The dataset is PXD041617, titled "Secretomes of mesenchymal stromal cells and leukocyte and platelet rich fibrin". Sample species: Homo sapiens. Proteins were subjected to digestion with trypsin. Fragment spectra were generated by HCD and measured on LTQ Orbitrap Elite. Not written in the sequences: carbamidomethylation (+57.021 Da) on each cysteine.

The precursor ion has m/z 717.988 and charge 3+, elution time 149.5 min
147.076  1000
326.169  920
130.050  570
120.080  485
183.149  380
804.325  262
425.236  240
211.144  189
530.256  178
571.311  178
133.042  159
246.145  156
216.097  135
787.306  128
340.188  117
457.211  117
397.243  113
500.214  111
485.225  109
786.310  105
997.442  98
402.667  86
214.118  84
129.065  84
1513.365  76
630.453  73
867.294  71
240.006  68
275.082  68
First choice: TNTNVNCPIECFMPLDVQ (good)
Modified residues: only the fixed ones
Formula: C90H142N24O31S3
Calculated mass: 2150.9435 Da
Bond coverage: 6 of 17
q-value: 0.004
From protein: Fibronectin (FN1, P02751)
Species: Homo sapiens
Neutral mass: 2150.942 Da
Cleavage: one end was not made by the enzyme
Marked peaks: 120.080 -> imm. F | 129.065 -> y1-H2O | 130.050 -> y1-NH3 | 133.042 -> imm. C(cam) | 147.076 -> y1 | 183.149 -> int. PI-CO | 211.144 -> int. PI | 214.118 -> int. NV | 216.097 -> b2 | 246.145 -> y2 | 275.082 -> int. NC | 326.169 -> int. PLD | 340.188 -> int. PIE | 425.236 -> int. PLDV | 457.211 -> int. MPLD | 500.214 -> int. CPIE | 530.256 -> b5 | 571.311 -> y5 | 786.310 -> b7-H2O | 787.306 -> b7-NH3 | 804.325 -> b7 | 997.442 -> b9-NH3